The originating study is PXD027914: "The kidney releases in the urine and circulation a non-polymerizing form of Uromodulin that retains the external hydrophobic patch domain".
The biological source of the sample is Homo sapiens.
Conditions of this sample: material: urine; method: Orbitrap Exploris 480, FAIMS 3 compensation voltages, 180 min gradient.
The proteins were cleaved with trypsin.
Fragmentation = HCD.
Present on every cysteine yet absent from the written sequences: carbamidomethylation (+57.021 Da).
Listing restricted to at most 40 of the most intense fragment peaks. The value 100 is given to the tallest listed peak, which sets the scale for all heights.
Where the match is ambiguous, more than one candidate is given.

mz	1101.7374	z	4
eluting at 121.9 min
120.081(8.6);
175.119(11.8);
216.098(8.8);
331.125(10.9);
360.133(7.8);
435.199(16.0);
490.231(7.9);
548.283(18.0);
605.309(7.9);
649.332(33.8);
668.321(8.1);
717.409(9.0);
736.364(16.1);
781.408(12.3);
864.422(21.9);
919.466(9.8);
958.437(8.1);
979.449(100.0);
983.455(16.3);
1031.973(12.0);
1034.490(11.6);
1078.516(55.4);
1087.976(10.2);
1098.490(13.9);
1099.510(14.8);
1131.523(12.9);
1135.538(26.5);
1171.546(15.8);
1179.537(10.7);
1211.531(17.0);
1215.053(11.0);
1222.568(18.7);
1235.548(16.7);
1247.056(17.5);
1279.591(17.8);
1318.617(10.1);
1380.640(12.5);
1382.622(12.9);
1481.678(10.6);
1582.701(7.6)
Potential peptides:
1. RYN[+0.9840]LTSQDVGSGTSN[+0.9840]NSQACAQFLEQYFHDSDLAQFM[+15.9949]R	0.65
2. RYN[+0.9840]LTSQDVGSGTSNNSQACAQFLEQYFHDSDLAQFM[+15.9949]R as its M+1 isotope	0.15
3. RYN[+0.9840]LTSQDVGSGTSNN[+0.9840]SQACAQFLEQYFHDSDLAQFM[+15.9949]R	0.15
Taxon: Homo sapiens | Precursor neutral mass: 4402.920 Da
Interpreted peaks (best match):
175.12	y1
668.32	y5
781.41	y6
983.46	y8
1098.49	y9
1235.55	y10
1382.62	y11
958.44	y15(2+)
1031.97	y16(2+)
1131.52	y18(2+)
1211.53	y19(2+)
1247.06	y20(2+)
435.20	b3
548.28	b4
649.33	b5
736.36	b6
864.42	b7
979.45	b8
490.23	b8(2+)
1078.52	b9
1135.54	b10
1222.57	b11
1279.59	b12
1380.64	b13
1582.70	b15
717.41	y6-CH4SO
919.47	y8-CH4SO
1034.49	y9-CH4SO
1171.55	y10-CH4SO
1318.62	y11-CH4SO
1481.68	y12-CH4SO
1179.54	y19-CH4SO(2+)
1215.05	y20-CH4SO(2+)
216.10	int. SQ
331.13	int. SQD
360.13	int. QAC
120.08	Imm-F